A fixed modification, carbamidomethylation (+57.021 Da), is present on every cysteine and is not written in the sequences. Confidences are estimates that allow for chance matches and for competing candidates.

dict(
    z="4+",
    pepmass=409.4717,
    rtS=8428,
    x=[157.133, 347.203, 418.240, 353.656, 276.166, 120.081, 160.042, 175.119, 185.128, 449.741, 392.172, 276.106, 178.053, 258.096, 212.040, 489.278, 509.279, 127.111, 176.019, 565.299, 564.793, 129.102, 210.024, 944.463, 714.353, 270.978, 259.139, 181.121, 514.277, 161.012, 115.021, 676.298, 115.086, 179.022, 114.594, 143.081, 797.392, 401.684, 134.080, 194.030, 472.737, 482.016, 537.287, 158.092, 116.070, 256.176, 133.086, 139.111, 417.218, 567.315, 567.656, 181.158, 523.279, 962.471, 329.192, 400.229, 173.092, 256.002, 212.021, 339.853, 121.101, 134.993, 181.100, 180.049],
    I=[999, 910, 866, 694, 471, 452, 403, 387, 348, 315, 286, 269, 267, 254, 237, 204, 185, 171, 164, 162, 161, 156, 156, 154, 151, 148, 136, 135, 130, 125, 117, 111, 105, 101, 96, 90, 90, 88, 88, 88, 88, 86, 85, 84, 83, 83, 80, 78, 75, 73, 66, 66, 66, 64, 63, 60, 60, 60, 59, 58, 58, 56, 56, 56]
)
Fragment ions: int(AA-CO) 115.086, immonium F 120.081, int(AA) 143.081, a2 157.133, y1-NH3 158.092, int(TA) 173.092, y1 175.119, b2 185.128, y2-NH3 259.139, y2 276.166, y3-H2O 329.192, y3 347.203, y4-H2O 400.229, y4 418.240, b8^2 449.741, y5 489.278, b9^2 523.279, b10-H2O^2 564.793, b10-H2O^2 iso1 565.299
Top hit: AIFKVHSDFTAAATR, 0.99
Mods: none; Explained intensity: 49%; Cleavages seen: 8 of 14; Observed mass: 1633.858 Da

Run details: Species in the dataset: Homo sapiens and Mus musculus. Digestion was done with trypsin. The measurements were made on Q Exactive.